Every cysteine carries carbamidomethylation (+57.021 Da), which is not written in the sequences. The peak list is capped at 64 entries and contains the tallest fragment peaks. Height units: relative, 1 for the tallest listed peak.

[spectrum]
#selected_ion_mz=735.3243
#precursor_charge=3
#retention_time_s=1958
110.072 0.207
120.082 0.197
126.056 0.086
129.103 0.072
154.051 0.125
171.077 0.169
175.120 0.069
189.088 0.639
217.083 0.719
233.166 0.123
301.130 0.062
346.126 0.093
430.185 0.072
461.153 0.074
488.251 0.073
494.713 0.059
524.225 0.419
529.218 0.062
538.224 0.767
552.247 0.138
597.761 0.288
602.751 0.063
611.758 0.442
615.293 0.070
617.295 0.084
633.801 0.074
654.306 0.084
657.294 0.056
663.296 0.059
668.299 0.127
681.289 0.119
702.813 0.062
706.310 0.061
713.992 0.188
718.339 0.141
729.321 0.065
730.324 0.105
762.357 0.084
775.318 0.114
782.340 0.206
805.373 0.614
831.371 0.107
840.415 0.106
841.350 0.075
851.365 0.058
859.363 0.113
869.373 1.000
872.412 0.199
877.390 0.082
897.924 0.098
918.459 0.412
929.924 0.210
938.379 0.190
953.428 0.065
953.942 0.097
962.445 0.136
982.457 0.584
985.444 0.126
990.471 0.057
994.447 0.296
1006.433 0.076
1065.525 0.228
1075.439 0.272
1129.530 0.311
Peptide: SEEDGKEYHFISTEEM[+15.9949]TR (0.99)
Modifications: oxidation on M16
Molecular formula: C92H138N24O37S
Calculated mass: 2202.9375 Da
Mass error: +6.1 ppm
Bonds covered: 13 of 17
Protein match: 55 kDa erythrocyte membrane protein (MPP1, Q00013)
Species: Homo sapiens
Peak assignments:
m/z 175.120: y(1) +R
m/z 552.247: y(4) +EM[+15.9949]T
m/z 681.289: y(5) +E
m/z 782.340: y(6) +T
m/z 869.373: y(7) +S
m/z 982.457: y(8) +I
m/z 1129.530: y(9) +F
m/z 633.801: y(10)++ +H
m/z 872.412: y(14)++
m/z 929.924: y(15)++ +D
m/z 994.447: y(16)++ +E
m/z 663.296: y(16)+++
m/z 706.310: y(17)+++ +E
m/z 217.083: b(2) +SE
m/z 346.126: b(3) +E
m/z 461.153: b(4) +D
m/z 775.318: b(7) +GKE
m/z 938.379: b(8) +Y
m/z 1075.439: b(9) +H
m/z 538.224: b(9)++
m/z 611.758: b(10)++ +F
m/z 668.299: b(11)++ +I
m/z 488.251: y(4)-CH4SO
m/z 617.295: y(5)-CH4SO
m/z 718.339: y(6)-CH4SO
m/z 805.373: y(7)-CH4SO
m/z 851.365: y(7)-H2O
m/z 918.459: y(8)-CH4SO
m/z 1065.525: y(9)-CH4SO
m/z 840.415: y(14)-CH4SO++
m/z 897.924: y(15)-CH4SO++
m/z 962.445: y(16)-CH4SO++
m/z 985.444: y(16)-H2O++
m/z 529.218: b(9)-H2O++
m/z 602.751: b(10)-H2O++
m/z 702.813: b(12)-H2O++
m/z 189.088: a(2)
m/z 713.992: parent-CH4SO+++
m/z 729.321: parent-H2O+++
m/z 301.130: internal-YH
m/z 110.072: imm(H)
m/z 120.082: imm(F)

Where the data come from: The sample was taken from Homo sapiens. Protease used: trypsin. For these spectra the fragmentation method was HCD.